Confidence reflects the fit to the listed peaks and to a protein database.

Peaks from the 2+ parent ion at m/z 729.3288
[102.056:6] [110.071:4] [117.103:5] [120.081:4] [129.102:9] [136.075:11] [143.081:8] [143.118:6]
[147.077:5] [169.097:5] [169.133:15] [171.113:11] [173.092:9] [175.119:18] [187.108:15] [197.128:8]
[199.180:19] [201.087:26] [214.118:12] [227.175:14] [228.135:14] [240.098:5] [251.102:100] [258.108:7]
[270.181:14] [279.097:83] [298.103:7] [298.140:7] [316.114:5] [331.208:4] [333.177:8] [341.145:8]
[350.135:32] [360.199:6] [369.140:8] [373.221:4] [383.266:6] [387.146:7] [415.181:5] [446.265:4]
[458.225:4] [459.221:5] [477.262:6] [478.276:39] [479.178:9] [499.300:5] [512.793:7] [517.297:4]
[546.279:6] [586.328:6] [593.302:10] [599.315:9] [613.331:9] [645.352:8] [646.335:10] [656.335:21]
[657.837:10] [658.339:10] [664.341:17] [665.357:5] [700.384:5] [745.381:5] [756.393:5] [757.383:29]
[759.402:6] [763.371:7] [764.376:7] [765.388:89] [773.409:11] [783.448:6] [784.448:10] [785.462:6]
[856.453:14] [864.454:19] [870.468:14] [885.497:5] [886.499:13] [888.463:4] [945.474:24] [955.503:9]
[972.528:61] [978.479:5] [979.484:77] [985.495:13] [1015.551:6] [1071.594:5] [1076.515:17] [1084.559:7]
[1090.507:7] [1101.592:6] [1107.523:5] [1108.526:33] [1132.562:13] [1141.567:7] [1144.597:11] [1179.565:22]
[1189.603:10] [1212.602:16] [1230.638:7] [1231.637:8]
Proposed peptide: DYAEN[+0.9840]VTADFGVR
Chance of being right: 99%
Close rivals: none found
Modified residues: deamidation on N5
Calculated monoisotopic mass: 1456.6470 Da
Share of listed intensity explained: 47%
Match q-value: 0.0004
Protein's organism: Paracoccus denitrificans
Measured neutral mass: 1456.643 Da
Order not shown by the fragments: D1-Y2, G11-V12
Identified fragments: 175.119: y1 +R, 331.208: y3 +GV, 478.276: y4 +F, 593.302: y5 +D, 664.341: y6 +A, 765.388: y7 +T, 864.454: y8 +V, 979.484: y9 +N[+0.9840], 1108.526: y10 +E, 1179.565: y11 +A, 279.097: b2 +DY, 350.135: b3 +A, 479.178: b4 +E, 646.335: y6-H2O, 1090.507: y10-H2O, 251.102: a2, 173.092: internal TA, 201.087: internal AE, 298.103: internal AEN[+0.9840]-H2O, 316.114: internal AEN[+0.9840], 415.181: internal AEN[+0.9840]V, 102.056: immonium E, 120.081: immonium F, 136.075: immonium Y

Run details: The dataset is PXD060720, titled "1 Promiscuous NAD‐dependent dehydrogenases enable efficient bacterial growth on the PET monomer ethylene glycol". The sample originates from Paracoccus denitrificans SD1. Protein cleavage by trypsin. Fragmentation by HCD; spectra measured on Orbitrap Exploris 480.